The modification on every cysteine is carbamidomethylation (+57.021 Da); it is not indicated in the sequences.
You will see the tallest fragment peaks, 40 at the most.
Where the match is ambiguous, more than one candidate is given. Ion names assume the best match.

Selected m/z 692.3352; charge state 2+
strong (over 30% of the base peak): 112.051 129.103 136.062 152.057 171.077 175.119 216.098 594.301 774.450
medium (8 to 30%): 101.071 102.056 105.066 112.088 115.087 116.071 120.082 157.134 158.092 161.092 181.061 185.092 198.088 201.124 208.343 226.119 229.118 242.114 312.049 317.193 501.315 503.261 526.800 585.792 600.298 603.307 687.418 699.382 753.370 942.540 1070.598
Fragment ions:
| m/z | ion |
|---|---|
| 175.119 | y1 |
| 317.193 | y3 |
| 501.315 | y5 |
| 687.418 | y7 |
| 774.450 | y8 |
| 216.098 | b2 |
| 158.092 | y1-NH3 |
| 942.540 | y10-H3PO4 |
| 1070.598 | y11-H3PO4 |
| 198.088 | b2-H2O |
| 101.071 | immonium Q |
| 112.088 | immonium R-NH3 |
Top candidate: SQQS(ph)VSSVAIAAR, very high, 99%
Modifications: phosphorylation on S4 | Calculated mass: 1382.6555 Da | Share of listed intensity explained: 33% | Backbone bonds with an ion: 6 of 12 | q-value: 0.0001 | From protein: Multidrug resistance protein MDR (NCU07546, Q7RVS1) | Order not shown by the fragments: S1-Q2, Q3-V5, S7-V8, A9-I10

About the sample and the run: Sample organism: Neurospora crassa. Proteins were proteolysed with trypsin. The peptides were measured on Q Exactive.